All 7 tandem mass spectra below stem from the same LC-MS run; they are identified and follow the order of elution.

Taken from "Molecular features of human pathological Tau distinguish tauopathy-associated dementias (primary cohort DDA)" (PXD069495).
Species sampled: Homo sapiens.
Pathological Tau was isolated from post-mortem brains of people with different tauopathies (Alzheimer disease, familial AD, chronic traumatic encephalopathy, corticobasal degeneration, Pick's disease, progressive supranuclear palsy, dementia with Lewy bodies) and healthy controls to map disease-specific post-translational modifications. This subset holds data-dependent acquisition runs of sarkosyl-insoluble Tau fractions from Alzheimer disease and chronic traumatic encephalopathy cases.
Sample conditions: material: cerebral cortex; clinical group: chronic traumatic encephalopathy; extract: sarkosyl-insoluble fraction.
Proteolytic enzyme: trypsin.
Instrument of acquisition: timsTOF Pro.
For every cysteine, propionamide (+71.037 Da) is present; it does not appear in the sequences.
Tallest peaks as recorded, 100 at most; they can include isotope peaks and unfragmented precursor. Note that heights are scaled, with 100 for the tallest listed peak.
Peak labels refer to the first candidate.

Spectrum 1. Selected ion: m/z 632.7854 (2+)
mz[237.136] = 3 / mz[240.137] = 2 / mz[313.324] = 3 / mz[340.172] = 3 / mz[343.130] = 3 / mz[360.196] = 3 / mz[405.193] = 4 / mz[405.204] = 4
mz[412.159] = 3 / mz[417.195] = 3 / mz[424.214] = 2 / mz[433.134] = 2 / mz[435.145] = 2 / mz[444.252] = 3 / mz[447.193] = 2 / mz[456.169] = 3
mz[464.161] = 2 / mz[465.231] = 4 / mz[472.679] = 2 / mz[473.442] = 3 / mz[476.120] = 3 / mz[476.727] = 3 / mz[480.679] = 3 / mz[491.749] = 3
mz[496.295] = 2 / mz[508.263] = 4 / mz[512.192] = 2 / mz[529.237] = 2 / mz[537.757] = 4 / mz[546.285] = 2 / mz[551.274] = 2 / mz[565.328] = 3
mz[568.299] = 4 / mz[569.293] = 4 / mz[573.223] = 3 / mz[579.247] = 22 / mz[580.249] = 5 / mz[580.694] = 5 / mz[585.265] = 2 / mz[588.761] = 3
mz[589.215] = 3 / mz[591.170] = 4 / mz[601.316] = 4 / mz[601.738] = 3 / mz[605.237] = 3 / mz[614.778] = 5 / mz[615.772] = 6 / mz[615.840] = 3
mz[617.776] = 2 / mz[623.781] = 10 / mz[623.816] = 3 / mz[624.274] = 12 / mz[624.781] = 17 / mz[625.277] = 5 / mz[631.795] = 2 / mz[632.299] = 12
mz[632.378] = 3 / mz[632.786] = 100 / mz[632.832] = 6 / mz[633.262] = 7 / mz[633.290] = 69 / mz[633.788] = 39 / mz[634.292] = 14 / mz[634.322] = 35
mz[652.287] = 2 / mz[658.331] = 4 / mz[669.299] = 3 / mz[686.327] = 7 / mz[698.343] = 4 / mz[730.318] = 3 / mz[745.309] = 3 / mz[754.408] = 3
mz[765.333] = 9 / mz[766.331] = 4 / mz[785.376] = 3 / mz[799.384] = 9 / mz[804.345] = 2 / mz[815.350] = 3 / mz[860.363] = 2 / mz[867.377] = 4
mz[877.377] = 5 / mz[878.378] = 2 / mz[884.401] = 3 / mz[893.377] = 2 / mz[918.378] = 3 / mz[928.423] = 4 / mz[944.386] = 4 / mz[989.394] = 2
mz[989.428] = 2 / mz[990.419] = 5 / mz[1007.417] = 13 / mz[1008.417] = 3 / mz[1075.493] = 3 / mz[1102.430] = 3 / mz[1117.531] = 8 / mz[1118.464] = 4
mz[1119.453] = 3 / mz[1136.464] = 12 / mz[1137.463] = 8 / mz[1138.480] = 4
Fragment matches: 405.193 is y3 +EEK, 579.247 is y4 +C, 765.333 is y5 +W, 893.377 is y6 +Q, 447.193 is y6²⁺, 1007.417 is y7 +N, 1136.464 is y8 +E, 686.327 is b5, 860.363 is b6 +C, 989.428 is b7 +E, 1118.464 is b8 +E, 1119.453 is y8-NH3, 240.137 is b2-H2O, 669.299 is b5-NH3, 658.331 is a5, 623.781 is p-H2O²⁺, 624.274 is p-NH3²⁺, 632.786 is p²⁺, 433.134 is internal-CEE, 580.249 is y4 iso1, 624.781 is p-NH3²⁺ iso1, 625.277 is p-NH3²⁺ iso2, 633.290 is p²⁺ iso1, 633.788 is p²⁺ iso2, 634.292 is p²⁺ iso3, 766.331 is y5 iso1, 1008.417 is y7 iso1, 1137.463 is y8 iso1
Sequence: KENQWCEEK - secure, 99%
PTMs: only the fixed ones
Precursor mass error: +0.7 ppm
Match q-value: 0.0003

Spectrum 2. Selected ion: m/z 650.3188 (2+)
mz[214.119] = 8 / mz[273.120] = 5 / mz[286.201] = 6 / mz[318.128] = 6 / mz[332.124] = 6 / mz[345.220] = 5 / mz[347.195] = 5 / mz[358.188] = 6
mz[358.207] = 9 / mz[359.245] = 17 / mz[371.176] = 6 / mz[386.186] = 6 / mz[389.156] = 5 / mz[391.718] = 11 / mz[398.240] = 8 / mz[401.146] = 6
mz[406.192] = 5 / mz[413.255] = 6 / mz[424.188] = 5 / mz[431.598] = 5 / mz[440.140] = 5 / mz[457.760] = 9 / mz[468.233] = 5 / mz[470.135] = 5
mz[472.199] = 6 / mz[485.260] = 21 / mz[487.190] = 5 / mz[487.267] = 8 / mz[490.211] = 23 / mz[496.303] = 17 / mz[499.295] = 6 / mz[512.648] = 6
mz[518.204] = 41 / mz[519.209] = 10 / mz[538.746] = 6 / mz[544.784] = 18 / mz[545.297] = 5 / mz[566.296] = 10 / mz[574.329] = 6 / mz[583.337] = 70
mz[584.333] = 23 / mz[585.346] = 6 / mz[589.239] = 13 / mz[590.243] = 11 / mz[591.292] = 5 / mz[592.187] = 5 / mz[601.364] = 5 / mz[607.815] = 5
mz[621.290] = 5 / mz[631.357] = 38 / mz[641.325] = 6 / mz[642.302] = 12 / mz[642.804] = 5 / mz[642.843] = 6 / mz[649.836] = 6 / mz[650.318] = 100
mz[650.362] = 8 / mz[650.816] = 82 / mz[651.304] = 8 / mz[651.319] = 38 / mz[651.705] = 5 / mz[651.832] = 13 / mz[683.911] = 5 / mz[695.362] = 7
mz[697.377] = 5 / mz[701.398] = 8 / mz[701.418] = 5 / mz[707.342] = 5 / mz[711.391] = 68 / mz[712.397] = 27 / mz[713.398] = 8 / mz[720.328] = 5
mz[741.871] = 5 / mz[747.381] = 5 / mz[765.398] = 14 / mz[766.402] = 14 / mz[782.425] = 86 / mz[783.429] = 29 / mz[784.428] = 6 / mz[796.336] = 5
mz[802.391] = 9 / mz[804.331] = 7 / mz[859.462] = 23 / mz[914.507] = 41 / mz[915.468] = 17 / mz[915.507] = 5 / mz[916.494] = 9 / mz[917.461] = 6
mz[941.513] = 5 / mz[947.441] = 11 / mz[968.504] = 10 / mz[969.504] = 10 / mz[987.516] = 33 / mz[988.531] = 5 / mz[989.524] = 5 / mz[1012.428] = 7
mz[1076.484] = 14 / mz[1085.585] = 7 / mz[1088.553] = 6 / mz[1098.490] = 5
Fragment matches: 359.245 is y3 +ALR, 496.303 is y4 +H, 583.337 is y5 +S, 711.391 is y6 +Q, 782.425 is y7 +A, 391.718 is y7²⁺, 968.504 is y8 +W, 566.296 is y9²⁺ +Y, 332.124 is b3 +(-17.03)-QGY, 518.204 is b4 +W, 589.239 is b5 +A, 804.331 is b7 +QS, 1012.428 is b9 +HA, 347.195 is y6-H2O²⁺, 765.398 is y7-NH3, 490.211 is a4, 650.318 is p²⁺, 519.209 is b4 iso1, 650.816 is p²⁺ iso1, 651.319 is p²⁺ iso2, 712.397 is y6 iso1, 713.398 is y6 iso2, 766.402 is y7-NH3 iso1, 783.429 is y7 iso1, 784.428 is y7 iso2, 969.504 is y8 iso1
Sequence: (-17.03)-QGYWAQSHALR - secure, 99%
PTMs: cyclisation to pyroglutamate on the N-terminus
Precursor mass error: +5.7 ppm
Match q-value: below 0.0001

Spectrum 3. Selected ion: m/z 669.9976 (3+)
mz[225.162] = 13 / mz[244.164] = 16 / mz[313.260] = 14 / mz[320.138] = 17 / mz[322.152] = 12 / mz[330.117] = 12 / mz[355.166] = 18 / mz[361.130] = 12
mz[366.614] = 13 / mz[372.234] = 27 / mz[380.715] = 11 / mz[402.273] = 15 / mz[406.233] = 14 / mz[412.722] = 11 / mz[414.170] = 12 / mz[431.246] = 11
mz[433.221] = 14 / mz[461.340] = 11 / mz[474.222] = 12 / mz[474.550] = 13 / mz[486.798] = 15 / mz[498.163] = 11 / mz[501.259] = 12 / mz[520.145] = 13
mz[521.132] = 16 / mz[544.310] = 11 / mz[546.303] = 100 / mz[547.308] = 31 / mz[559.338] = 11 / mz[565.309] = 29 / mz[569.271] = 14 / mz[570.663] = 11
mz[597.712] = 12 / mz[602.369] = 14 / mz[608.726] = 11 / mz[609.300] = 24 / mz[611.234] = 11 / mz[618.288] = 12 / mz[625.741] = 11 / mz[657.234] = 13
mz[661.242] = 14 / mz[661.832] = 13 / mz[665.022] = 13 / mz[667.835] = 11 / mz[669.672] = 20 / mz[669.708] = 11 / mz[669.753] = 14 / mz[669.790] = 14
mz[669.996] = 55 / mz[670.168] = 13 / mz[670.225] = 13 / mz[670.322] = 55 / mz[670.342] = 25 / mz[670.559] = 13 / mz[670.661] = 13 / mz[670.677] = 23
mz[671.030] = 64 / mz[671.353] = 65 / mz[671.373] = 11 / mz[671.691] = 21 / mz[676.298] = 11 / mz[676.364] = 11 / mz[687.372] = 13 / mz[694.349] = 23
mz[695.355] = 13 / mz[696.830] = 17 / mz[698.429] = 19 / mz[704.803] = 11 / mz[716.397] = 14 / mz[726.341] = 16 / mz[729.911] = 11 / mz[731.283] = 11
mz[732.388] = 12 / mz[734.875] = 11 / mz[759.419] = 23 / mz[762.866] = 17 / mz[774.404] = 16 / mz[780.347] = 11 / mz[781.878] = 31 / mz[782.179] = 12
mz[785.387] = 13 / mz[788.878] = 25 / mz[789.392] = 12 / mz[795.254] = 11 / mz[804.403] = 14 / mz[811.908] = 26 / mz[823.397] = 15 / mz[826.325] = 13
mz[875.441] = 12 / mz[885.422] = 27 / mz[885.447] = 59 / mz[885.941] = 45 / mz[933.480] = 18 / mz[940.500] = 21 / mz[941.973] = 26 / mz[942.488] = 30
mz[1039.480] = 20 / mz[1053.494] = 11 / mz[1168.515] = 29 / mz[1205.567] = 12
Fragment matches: 244.164 is y2 +PK, 759.419 is y6, 609.300 is y15³⁺, 320.138 is b3 +(-17.03)-QAH, 433.221 is b4 +I, 546.303 is b5 +L, 774.404 is b7 +LD, 669.996 is p³⁺, 547.308 is b5 iso1
Sequence: (-17.03)-QAHILLDCGEDNVCKPK - probable, 90%
PTMs: cyclisation to pyroglutamate on the N-terminus
Precursor mass error: +7.8 ppm
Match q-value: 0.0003

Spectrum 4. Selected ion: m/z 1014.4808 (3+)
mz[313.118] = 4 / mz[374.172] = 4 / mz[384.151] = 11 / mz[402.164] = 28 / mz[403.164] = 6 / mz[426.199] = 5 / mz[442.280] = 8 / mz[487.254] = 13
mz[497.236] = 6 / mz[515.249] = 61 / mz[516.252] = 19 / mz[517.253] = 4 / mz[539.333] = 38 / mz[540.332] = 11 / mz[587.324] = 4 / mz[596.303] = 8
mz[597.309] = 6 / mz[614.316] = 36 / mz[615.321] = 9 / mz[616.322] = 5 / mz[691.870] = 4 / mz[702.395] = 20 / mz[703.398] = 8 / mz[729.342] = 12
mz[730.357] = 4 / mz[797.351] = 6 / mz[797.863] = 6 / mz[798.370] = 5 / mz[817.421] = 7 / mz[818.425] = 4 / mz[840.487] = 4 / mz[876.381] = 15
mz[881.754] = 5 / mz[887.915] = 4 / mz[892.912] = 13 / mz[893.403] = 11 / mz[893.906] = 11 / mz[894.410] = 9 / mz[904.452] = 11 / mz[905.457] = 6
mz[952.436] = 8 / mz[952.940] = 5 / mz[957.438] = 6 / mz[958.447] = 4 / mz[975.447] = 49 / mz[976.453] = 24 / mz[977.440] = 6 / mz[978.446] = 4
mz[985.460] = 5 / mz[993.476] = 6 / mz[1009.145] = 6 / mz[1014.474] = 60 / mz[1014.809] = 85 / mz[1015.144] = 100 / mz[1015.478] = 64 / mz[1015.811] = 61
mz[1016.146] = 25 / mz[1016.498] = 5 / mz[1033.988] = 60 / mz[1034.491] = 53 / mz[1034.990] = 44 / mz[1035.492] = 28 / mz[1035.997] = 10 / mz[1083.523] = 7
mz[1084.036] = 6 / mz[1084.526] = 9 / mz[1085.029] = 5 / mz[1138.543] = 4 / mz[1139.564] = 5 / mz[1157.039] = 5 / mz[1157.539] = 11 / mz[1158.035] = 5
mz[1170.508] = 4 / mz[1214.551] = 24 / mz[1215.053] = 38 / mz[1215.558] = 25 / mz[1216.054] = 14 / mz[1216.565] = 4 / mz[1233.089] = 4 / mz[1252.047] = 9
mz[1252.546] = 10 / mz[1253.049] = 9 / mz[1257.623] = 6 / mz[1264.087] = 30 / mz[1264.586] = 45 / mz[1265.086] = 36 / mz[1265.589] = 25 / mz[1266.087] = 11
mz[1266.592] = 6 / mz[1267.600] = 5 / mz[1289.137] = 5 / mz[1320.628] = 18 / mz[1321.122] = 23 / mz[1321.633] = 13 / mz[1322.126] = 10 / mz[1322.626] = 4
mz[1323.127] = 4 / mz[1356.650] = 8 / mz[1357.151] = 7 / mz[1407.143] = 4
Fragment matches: 442.280 is y4, 539.333 is y5 +P, 702.395 is y6 +Y, 817.421 is y7 +D, 904.452 is y8 +S, 1138.543 is y10 +SF, 892.912 is y15²⁺, 985.460 is y17²⁺ +GK, 1033.988 is y18²⁺ +P, 1083.523 is y19²⁺ +V, 1157.039 is y20²⁺ +M(+15.99), 1214.551 is y21²⁺ +D, 1264.087 is y22²⁺ +V, 1320.628 is y23²⁺ +I, 402.164 is b5, 515.249 is b6 +I, 614.316 is b7 +V, 729.342 is b8 +D, 876.381 is b9 +M(+15.99), 975.447 is b10 +V, 1257.623 is b13 +PGK, 887.915 is b17²⁺, 952.436 is b18²⁺ +E, 1170.508 is b22²⁺, 1252.047 is b23²⁺ +Y, 313.118 is b4-H2O, 384.151 is b5-H2O, 497.236 is b6-H2O, 596.303 is b7-H2O, 957.438 is b10-H2O, 487.254 is a6, 1014.474 is p³⁺, 403.164 is internal-CVE, 516.252 is b6 iso1, 517.253 is b6 iso2, 540.332 is y5 iso1, 597.309 is b7-H2O iso1, 615.321 is b7 iso1, 616.322 is b7 iso2, 703.398 is y6 iso1, 818.425 is y7 iso1, 905.457 is y8 iso1, 952.940 is b18²⁺ iso1, 958.447 is b10-H2O iso1, 976.453 is b10 iso1, 1014.809 is p³⁺ iso1, 1015.144 is p³⁺ iso2, 1015.478 is p³⁺ iso3, 1034.491 is y18²⁺ iso1, 1034.990 is y18²⁺ iso2, 1035.492 is y18²⁺ iso3, 1157.539 is y20²⁺ iso1, 1158.035 is y20²⁺ iso2, 1215.053 is y21²⁺ iso1, 1215.558 is y21²⁺ iso2, 1216.054 is y21²⁺ iso3, 1252.546 is b23²⁺ iso1, 1253.049 is b23²⁺ iso2, 1264.586 is y22²⁺ iso1, 1265.086 is y22²⁺ iso2, 1265.589 is y22²⁺ iso3, 1321.122 is y23²⁺ iso1, 1321.633 is y23²⁺ iso2, 1322.126 is y23²⁺ iso3
Sequence: SGDAAIVDM(+15.99)VPGKPM(+15.99)CVESFSDYPPLGR - secure, 99%
PTMs: oxidation on M9 and oxidation on M15
Precursor mass error: +7.4 ppm
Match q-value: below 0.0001

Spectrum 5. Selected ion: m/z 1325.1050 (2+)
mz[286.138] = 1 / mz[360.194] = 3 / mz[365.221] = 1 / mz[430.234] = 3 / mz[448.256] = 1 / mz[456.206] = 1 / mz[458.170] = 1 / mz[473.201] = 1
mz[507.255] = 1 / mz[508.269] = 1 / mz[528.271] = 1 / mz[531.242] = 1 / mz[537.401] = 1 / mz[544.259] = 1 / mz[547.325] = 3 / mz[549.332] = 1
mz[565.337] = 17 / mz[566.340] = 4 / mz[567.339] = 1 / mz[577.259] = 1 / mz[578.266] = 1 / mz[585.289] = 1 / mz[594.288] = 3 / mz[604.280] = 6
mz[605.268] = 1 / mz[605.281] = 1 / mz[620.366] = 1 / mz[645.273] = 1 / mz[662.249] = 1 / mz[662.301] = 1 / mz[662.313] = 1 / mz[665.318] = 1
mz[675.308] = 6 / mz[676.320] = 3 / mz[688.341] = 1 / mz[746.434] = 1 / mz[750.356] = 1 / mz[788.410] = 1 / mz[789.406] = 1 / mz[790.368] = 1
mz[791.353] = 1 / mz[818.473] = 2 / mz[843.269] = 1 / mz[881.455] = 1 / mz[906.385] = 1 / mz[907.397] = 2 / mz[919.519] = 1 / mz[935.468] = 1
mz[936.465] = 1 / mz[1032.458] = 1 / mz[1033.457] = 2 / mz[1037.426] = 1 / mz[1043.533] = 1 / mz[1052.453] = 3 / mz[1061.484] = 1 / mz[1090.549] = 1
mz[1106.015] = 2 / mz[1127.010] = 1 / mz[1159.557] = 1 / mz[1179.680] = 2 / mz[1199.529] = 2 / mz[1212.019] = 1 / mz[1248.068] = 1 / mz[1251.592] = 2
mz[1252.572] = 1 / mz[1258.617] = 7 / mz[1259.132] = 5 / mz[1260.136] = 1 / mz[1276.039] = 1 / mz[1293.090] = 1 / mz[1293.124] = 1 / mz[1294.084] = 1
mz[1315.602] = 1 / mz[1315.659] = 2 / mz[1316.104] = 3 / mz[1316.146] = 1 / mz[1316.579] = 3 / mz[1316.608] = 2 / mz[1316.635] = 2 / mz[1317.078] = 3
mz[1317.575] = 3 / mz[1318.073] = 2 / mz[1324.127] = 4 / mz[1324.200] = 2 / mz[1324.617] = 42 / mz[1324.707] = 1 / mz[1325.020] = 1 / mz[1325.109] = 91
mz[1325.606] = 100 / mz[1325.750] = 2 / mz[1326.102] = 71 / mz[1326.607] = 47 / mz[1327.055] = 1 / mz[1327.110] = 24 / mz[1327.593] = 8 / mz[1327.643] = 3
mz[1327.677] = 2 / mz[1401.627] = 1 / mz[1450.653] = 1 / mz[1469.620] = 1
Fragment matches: 430.234 is y4, 604.280 is y5 +C, 675.308 is y6 +A, 788.410 is y7 +I, 935.468 is y8 +F, 1450.653 is y13, 662.301 is b5, 790.368 is b6 +Q, 1052.453 is b8 +DF, 1199.529 is b9 +F, 1252.572 is y21-NH3²⁺, 645.273 is b5-NH3, 1293.090 is p-CH4SO²⁺, 1316.104 is p-H2O²⁺, 1316.579 is p-NH3²⁺, 458.170 is internal-CGPE, 605.281 is y5 iso1, 789.406 is y7 iso1, 936.465 is y8 iso1, 1316.608 is p-H2O²⁺ iso1, 1317.078 is p-NH3²⁺ iso1, 1317.575 is p-NH3²⁺ iso2, 1318.073 is p-NH3²⁺ iso3
Sequence: QVM(+15.99)CLQDFFGDDDIFIACGPEK - probable, 90%
PTMs: oxidation on M3
Precursor mass error: +13.5 ppm
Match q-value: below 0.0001
Another precursor seems to contribute: GVEIEGPLSTETNWDIAHM(+15.99)ISGFE, 2+, precursor 1324.61. Ions: 286.138 is b3, 528.271 is b5, 585.289 is b6, 907.397 is y8, 1327.643 is b13

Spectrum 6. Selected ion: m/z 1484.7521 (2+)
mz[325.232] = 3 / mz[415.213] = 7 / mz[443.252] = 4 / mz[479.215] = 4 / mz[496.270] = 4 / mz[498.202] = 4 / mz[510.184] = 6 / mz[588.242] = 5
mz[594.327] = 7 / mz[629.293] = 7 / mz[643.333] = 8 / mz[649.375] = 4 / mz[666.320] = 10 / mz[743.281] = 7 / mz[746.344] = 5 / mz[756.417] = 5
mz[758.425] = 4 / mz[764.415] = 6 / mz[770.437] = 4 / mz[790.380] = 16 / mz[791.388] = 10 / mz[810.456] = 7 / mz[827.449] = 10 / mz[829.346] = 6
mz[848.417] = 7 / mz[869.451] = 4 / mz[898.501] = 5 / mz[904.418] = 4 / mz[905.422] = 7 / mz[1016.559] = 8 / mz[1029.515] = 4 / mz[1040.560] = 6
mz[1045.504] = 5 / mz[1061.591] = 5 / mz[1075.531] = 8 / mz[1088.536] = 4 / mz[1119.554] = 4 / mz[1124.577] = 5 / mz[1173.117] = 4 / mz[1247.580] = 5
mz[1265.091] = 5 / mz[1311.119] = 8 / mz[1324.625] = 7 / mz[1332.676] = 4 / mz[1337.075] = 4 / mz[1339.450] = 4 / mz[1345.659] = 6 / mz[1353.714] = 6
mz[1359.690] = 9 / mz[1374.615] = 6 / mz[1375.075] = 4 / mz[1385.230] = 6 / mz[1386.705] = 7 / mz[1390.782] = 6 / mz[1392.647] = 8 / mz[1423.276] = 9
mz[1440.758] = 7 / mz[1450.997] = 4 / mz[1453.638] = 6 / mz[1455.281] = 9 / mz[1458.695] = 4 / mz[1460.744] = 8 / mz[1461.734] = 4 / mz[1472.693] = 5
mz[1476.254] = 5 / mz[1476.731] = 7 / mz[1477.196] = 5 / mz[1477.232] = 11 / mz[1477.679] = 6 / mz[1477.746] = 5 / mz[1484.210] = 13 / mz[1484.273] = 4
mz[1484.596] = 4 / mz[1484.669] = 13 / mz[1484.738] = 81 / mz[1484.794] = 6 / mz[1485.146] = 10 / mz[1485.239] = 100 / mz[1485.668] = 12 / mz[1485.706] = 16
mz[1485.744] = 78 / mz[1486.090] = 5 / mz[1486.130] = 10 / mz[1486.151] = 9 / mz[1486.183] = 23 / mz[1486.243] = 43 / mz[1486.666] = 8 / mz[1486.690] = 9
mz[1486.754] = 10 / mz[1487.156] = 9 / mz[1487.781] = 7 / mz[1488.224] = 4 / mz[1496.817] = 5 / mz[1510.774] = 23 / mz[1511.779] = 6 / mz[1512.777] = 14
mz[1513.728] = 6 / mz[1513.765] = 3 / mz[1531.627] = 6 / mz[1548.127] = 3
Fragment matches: 790.380 is y6, 904.418 is y7 +N, 1088.536 is y9 +LA, 1510.774 is y13, 756.417 is b7, 827.449 is b8 +A, 898.501 is b9 +A, 1045.504 is b10 +M(+15.99), 1359.690 is b13 +SNL, 1440.758 is b14-H2O, 1476.254 is p-NH3²⁺, 791.388 is y6 iso1, 1511.779 is y13 iso1
Sequence: EAIETIVAAM(+15.99)SNLVPPVELANPENQFR - probable, 90%
PTMs: oxidation on M10
Precursor mass error: -3.9 ppm
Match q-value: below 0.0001

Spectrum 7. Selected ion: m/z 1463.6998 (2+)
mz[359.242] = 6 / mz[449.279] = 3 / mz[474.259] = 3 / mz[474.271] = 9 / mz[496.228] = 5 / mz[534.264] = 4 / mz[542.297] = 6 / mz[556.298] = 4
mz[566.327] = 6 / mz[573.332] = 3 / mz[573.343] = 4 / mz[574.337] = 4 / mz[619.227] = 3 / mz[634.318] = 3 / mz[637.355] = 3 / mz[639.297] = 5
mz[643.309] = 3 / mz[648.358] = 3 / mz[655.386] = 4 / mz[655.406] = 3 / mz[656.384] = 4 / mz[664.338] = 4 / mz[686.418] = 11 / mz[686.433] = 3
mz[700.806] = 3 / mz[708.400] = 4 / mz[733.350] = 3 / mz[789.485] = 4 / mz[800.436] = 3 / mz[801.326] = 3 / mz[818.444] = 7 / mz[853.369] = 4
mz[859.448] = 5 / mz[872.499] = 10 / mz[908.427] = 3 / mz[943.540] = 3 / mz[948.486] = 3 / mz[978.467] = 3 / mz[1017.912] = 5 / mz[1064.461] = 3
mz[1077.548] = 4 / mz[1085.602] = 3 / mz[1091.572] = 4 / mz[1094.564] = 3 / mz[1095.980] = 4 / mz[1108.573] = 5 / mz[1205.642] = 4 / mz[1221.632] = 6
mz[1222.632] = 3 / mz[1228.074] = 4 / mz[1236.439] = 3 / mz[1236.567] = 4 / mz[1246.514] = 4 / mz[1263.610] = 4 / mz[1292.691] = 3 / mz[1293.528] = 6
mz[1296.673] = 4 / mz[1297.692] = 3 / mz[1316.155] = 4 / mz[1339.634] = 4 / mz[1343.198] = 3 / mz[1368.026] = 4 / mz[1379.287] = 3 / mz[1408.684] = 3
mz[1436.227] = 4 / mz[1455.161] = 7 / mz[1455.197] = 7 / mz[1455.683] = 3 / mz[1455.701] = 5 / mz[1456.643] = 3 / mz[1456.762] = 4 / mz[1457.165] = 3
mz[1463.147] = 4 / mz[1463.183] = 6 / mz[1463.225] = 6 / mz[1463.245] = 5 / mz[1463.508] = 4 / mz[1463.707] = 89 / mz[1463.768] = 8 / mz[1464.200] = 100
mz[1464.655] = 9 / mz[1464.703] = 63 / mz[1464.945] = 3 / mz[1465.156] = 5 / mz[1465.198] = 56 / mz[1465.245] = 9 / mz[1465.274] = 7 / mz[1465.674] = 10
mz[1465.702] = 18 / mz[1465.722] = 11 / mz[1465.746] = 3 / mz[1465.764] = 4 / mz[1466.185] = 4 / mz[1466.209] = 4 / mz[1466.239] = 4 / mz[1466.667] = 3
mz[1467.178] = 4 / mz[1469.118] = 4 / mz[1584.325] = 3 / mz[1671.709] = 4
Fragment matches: 359.242 is y3 +ALR, 474.271 is y4 +D, 573.332 is y5 +V, 686.418 is y6 +L, 872.499 is y7 +W, 943.540 is y8 +A, 1236.567 is y21²⁺, 542.297 is b6, 655.386 is b7 +L, 818.444 is b8 +Y, 1221.632 is b11 +QFQ, 1292.691 is b12 +A, 908.427 is y16-H2O²⁺, 1228.074 is y21-NH3²⁺, 1263.610 is y22-NH3²⁺, 637.355 is b7-H2O, 800.436 is b8-H2O, 1455.197 is p-NH3²⁺, 1463.707 is p²⁺, 1222.632 is b11 iso1, 1455.701 is p-NH3²⁺ iso1, 1464.200 is p²⁺ iso1, 1464.703 is p²⁺ iso2, 1465.198 is p²⁺ iso3
Sequence: LAQAASLYQFQADANDM(+15.99)EAWLVDALR - secure, 99%
PTMs: oxidation on M17
Precursor mass error: -4.0 ppm
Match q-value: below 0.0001